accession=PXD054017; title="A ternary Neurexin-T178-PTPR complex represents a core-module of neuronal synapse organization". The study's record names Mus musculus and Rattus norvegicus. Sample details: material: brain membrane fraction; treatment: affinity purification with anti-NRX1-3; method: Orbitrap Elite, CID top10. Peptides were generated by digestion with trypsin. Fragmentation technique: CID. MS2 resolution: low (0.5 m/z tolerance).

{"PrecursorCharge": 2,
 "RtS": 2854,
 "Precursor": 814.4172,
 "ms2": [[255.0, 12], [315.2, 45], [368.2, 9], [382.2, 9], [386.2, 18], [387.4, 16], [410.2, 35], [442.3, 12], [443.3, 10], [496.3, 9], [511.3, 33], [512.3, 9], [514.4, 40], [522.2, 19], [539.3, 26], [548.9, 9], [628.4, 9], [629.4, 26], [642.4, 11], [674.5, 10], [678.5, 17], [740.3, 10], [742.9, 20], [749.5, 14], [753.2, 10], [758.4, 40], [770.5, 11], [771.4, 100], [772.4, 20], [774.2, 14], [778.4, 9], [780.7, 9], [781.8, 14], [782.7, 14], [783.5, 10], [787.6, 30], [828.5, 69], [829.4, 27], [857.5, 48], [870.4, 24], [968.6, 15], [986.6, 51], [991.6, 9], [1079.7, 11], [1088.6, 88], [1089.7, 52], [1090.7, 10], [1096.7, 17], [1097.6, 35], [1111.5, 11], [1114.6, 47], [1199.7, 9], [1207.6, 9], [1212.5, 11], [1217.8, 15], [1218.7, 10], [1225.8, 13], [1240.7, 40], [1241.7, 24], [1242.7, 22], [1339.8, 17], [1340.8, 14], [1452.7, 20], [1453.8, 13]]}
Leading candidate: (ac)-TELQQEVEDAKPAK (99%)
Elemental formula: C69H114N18O27
Calculated mass: 1626.8101 Da
Precursor mass error: +6.0 ppm
Bonds covered: 11 of 13
Precursor neutral mass: 1626.820 Da
Peak identities:
771.4	b6
986.6	y9
857.5	y8
1114.6	y10
315.2	y3
514.4	y5
758.4	y7
629.4	y6
870.4	b7
1242.7	y11
742.9	y13^2
772.4	b6+i
386.2	b3
678.5	y12^2
255.0	b2-H2O
642.4	b5
443.3	y4
368.2	b3-H2O
496.3	y5-H2O or b4-H2O